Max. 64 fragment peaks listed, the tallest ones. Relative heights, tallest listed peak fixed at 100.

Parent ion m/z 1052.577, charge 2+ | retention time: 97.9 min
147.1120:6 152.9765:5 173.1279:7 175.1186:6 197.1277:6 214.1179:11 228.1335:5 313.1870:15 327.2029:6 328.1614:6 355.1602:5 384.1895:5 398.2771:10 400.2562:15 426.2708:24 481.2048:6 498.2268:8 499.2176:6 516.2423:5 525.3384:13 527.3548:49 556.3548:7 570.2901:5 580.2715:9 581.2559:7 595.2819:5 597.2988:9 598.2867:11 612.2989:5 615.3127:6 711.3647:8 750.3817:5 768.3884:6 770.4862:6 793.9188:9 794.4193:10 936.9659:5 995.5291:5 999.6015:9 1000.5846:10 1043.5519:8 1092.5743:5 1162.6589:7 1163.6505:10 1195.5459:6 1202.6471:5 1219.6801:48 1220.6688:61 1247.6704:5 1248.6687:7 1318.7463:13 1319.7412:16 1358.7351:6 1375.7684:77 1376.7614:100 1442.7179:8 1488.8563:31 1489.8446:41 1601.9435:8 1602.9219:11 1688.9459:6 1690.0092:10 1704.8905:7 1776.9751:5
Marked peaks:
- 1376.7614: y_13 M+1
- 1375.7684: y_13
- 1219.6801: y_11
- 1488.8563: y_14
- 1319.7412: y_12 M+1
- 400.2562: y_4
- 1318.7463: y_12
- 214.1179: b_2
- 598.2867: b_6-NH3
- 999.6015: y_9
- 597.2988: b_6-H2O
- 1043.5519: precursor-NH3²⁺
- 1601.9435: y_15
- 711.3647: b_7-NH3
- 1162.6589: y_10
- 556.3548: y_5
- 1688.9459: y_16
- 615.3127: b_6
- 770.4862: y_7
- 327.2029: int IGVG
- 328.1614: b_3
- 1358.7351: y_13-NH3
- 768.3884: b_8-NH3
- 147.1120: y_1
- 1202.6471: y_11-NH3
Best candidate: VNNSSLIGVGYTQTLRPGVK selected as M+1, probability 0.75; VNNSSLIGVGYTQ[Deamidated]TLRPGVK, probability 0.10
Source protein: Non-selective voltage-gated ion channel VDAC2 (Vdac2, Q60930) | Residues: 249-268 | Measured neutral mass: 2103.139 Da (M+1 peak)

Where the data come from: Taxonomy: Mus musculus. Recorded for this sample: genotype: wild type. The protein sample was treated with trypsin for digestion. Recorded with HCD fragmentation (instrument: Q Exactive Plus).